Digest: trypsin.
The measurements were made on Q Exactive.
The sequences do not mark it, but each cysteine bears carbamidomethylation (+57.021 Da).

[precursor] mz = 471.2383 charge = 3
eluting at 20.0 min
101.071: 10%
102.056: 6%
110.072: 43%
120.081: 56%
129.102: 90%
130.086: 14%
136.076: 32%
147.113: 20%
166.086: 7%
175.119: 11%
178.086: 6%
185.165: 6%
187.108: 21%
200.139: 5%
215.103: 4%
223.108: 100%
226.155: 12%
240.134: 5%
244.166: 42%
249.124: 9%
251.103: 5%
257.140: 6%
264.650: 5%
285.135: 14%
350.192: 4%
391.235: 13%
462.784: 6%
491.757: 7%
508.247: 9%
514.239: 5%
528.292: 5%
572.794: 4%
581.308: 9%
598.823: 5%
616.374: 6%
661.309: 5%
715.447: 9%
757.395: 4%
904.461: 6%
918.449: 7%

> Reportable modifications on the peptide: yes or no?
Negative.

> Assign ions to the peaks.
223.108 is a2, 129.102 is y1-H2O, 120.081 is F immonium, 110.072 is H immonium, 244.166 is y2, 136.076 is Y immonium, 147.113 is y1, 285.135 is internal-HF, 130.086 is y1-NH3, 391.235 is y3, 226.155 is y2-H2O, 101.071 is Q immonium, 508.247 is b4, 581.308 is y9^2, 249.124 is internal-FT, 904.461 is y7, 102.056 is E immonium, 257.140 is internal-HF-CO, 528.292 is y4, 251.103 is b2, 514.239 is internal-FTQH, 264.650 is y4^2, 572.794 is y9-NH3^2, 757.395 is y6

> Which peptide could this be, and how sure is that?
SYKEFTQHFPK [near certain, 99%]